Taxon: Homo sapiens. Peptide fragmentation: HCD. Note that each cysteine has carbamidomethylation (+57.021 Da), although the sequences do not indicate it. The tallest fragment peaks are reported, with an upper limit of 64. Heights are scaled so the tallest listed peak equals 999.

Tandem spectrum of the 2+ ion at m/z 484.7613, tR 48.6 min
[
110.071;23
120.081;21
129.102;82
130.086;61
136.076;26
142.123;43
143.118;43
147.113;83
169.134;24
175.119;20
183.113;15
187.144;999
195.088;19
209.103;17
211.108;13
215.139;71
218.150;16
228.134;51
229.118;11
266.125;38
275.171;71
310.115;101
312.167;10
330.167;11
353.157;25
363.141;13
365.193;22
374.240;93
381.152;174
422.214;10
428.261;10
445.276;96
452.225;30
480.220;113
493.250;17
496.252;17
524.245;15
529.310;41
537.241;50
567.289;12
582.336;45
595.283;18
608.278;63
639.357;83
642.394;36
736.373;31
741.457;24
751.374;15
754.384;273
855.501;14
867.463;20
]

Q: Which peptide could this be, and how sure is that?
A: TIDGHAVGAK
Match confidence: 99%

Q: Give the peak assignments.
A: 147.113 (y1) | 218.150 (y2) | 275.171 (y3) | 374.240 (y4) | 445.276 (y5) | 582.336 (y6) | 639.357 (y7) | 754.384 (y8) | 867.463 (y9) | 215.139 (b2) | 330.167 (b3) | 524.245 (b5) | 595.283 (b6) | 751.374 (b8) | 129.102 (y1-H2O) | 130.086 (y1-NH3) | 736.373 (y8-H2O) | 187.144 (a2) | 496.252 (a5) | 567.289 (a6) | 195.088 (int(GH)) | 209.103 (int(HA)) | 228.134 (int(AVG)) | 229.118 (int(ID)) | 266.125 (int(GHA)) | 310.115 (int(DGH)) | 365.193 (int(GHAV)) | 381.152 (int(DGHA)) | 110.071 (immonium H)

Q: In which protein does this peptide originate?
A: IgGFc-binding protein (FCGBP, Q9Y6R7), residues 371 to 380.